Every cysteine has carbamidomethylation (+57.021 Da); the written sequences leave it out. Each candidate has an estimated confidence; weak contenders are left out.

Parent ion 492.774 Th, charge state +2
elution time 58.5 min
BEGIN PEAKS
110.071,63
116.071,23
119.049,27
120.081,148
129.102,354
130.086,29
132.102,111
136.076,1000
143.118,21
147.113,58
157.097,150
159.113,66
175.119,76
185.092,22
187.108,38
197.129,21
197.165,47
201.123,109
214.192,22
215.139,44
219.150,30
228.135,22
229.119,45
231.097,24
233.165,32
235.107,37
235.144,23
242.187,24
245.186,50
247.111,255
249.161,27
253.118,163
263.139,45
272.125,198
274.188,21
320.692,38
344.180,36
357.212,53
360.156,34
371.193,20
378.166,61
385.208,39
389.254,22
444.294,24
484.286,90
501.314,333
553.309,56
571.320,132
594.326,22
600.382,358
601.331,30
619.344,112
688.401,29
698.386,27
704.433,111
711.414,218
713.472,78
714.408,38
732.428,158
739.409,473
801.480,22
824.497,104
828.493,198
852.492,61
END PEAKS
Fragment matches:
253.118 y2 +YA
242.187 b2 +KI
389.254 b3 +F
619.344 b5 +TE
732.428 b6 +L
235.107 y2-H2O
601.331 b5-H2O
214.192 a2
704.433 a6
344.180 internal TEL
360.156 internal FTE-H2O
378.166 internal FTE
120.081 immonium F
136.076 immonium Y
Potential peptides:
* KIFTELYA [probable, 90%]
Molecular formula: C48H73N9O13; Theoretical neutral mass: 983.5328 Da; Bonds covered: 4 of 7

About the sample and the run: The enzyme used for digestion was trypsin. Spectra from Orbitrap Exploris 480, fragmentation method HCD.